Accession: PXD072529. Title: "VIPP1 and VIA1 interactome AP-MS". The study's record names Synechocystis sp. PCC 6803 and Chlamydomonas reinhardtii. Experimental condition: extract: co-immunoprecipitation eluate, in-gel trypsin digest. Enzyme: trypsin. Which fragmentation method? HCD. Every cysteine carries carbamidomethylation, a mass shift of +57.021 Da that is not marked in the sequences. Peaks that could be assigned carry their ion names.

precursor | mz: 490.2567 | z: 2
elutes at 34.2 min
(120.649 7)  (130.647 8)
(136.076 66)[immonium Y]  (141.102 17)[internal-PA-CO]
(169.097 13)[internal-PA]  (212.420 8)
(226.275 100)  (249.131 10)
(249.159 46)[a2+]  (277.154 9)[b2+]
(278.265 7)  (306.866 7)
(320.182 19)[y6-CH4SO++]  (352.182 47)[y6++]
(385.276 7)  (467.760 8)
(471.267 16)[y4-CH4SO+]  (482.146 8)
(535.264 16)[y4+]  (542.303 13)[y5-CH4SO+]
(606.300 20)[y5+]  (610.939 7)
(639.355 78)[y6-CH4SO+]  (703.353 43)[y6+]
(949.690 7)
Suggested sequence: IYPANVM[Oxidation]R 90%
Calculated mass: 978.4957 Da
Share of listed intensity explained: 69%
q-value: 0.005
From protein: Sigma 54 modulation/S30EA ribosomal protein C-terminal domain-containing protein (CHLRE_05g237450v5, A0A2K3DSW0)
Precursor neutral mass: 978.499 Da
Stretches of unproven order: I1-Y2, N5-R8